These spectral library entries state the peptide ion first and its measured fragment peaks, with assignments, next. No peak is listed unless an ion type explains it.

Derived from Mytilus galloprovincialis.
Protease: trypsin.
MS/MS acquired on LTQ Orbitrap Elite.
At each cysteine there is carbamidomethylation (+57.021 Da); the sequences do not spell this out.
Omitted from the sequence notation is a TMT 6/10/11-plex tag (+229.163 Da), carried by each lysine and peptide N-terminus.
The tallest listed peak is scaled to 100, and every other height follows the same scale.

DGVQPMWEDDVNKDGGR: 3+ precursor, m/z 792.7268
159.092 19 imm(W)
230.170 47 tag ion
289.162 46 y3
345.198 16 b1
402.218 15 b2
473.292 26 a3
501.286 59 b3
601.347 20 a4
629.346 100 b4
857.438 44 b6
1204.613 19 y9
1402.607 18 b10
Chance of being right: 0.99

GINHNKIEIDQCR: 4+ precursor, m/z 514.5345
101.071 5 imm(Q)
102.055 4 imm(E)
110.071 100 imm(H)
175.119 12 y1
230.170 71 tag ion
244.092 4 int DQ
287.191 10 b1
318.123 13 y2-NH3
335.150 3 y2
372.280 13 a2
400.275 19 b2
446.180 9 y3-NH3
463.207 30 y3
472.306 4 int NK
486.323 14 a3
561.207 4 y4-NH3
578.233 17 y4
634.349 4 b4-NH3
651.376 9 b4
691.318 26 y5
714.432 5 int NKIE
802.351 5 y6-H2O
820.361 37 y6
933.443 14 y7
Chance of being right: 0.99

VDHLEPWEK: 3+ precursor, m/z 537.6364
110.071 55 imm(H)
159.091 16 imm(W)
230.170 44 tag ion
256.145 11 int PW-CO
284.140 5 int PW
376.275 49 y1
444.265 80 b2
505.318 54 y2
553.329 25 a3
581.324 100 b3
691.397 46 y3
694.411 8 b4
788.451 45 y4
823.450 9 b5
Chance of being right: 0.99

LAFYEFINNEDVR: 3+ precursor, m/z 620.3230
102.055 25 imm(E)
120.081 100 imm(F)
136.076 53 imm(Y)
274.187 37 y2
414.291 54 b2
561.359 68 b3
724.422 93 b4
746.341 91 y6
825.466 38 a5
853.466 87 b5
Chance of being right: 0.99